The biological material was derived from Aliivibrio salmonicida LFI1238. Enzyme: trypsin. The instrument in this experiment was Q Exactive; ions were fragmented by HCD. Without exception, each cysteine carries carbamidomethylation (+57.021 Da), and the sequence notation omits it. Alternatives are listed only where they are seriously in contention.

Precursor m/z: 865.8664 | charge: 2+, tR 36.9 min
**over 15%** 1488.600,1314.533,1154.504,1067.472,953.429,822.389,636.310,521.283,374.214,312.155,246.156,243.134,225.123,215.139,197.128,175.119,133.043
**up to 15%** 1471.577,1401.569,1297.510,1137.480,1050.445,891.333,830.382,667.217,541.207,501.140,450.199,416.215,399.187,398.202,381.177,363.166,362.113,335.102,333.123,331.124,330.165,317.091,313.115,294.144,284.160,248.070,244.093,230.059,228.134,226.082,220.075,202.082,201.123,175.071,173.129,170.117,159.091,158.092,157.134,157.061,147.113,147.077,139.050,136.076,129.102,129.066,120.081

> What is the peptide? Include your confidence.
EISSCSNMWDFQAR (99%)

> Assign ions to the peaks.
{"imm(F)": 120.081, "imm(C(cam))": 133.043, "internal SS-28": 147.077, "internal SS-18": 157.061, "y(1)-17": 158.092, "imm(W)": 159.091, "internal IS-28": 173.129, "internal SS": 175.071, "y(1)": 175.119, "internal IS": 201.123, "internal SN": 202.082, "a(2)": 215.139, "internal SC-28": 220.075, "b(2)-18": 225.123, "internal SC-18": 230.059, "b(2)": 243.134, "y(2)": 246.156, "internal SC": 248.070, "b(3)-18": 312.155, "internal SSC-18": 317.091, "b(3)": 330.165, "internal SNM": 333.123, "internal SSC": 335.102, "internal CSN": 362.113, "y(3)": 374.214, "b(4)-18": 399.187, "y(4)": 521.283, "y(5)": 636.310, "y(6)": 822.389, "b(8)-18": 891.333, "y(7)": 953.429, "y(8)-17": 1050.445, "y(8)": 1067.472, "y(9)-17": 1137.480, "y(9)": 1154.504, "y(10)-17": 1297.510, "y(10)": 1314.533, "y(11)": 1401.569, "y(12)-17": 1471.577, "y(12)": 1488.600}

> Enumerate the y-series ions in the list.
y1, y2, y3, y4, y5, y6, y7, y8, y9, y10, y11 and y12.